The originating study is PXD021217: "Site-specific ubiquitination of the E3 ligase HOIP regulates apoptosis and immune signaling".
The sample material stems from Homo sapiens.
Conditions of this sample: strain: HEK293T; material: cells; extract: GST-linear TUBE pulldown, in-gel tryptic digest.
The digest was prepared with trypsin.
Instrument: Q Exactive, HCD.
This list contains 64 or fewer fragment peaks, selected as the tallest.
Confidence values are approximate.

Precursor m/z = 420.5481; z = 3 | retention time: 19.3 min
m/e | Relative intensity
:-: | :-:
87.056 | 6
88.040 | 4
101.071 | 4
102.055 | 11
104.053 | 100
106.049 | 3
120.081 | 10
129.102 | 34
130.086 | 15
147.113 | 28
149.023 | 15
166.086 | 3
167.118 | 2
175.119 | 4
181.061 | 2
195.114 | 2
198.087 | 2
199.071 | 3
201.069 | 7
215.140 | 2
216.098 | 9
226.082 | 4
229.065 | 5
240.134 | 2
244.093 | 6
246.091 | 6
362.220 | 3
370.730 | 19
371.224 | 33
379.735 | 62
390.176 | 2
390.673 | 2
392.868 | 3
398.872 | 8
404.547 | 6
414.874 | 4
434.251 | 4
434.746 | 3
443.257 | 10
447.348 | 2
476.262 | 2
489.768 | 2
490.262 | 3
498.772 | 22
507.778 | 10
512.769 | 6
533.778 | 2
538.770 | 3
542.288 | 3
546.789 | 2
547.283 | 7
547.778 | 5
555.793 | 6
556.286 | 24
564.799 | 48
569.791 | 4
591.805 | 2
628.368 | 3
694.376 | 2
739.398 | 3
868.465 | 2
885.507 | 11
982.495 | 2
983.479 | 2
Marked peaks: 87.056 -> immonium N | 102.055 -> immonium E | 104.053 -> immonium M | 129.102 -> y1-H2O | 130.086 -> y1-NH3 | 147.113 -> y1 | 216.098 -> internal NE-CO | 226.082 -> internal NE-H2O | 229.065 -> b2-NH3 | 240.134 -> internal E[Dehydrated]K | 244.093 -> internal NE | 246.091 -> b2 | 414.874 -> precursor-NH3³⁺ | 434.251 -> y7-H2O²⁺ | 434.746 -> y7-NH3²⁺ | 443.257 -> y7²⁺ | 498.772 -> y8-H2O²⁺ | 507.778 -> y8²⁺ | 555.793 -> y9-H2O²⁺ | 556.286 -> y9-NH3²⁺ | 564.799 -> y9²⁺ | 628.368 -> y5-H2O | 885.507 -> y7
Top hit: MNEE[Dehydrated]KEELKK
How sure: 0.30
Other candidates: MNEEKEE[Dehydrated]LKK - 0.30; MNEEKE[Dehydrated]ELKK - 0.30
The peaks do not settle the modification site.
From protein: TNFAIP3-interacting protein 1 (TNIP1, Q15025)
Protein's organism: Homo sapiens
Precursor neutral mass: 1258.622 Da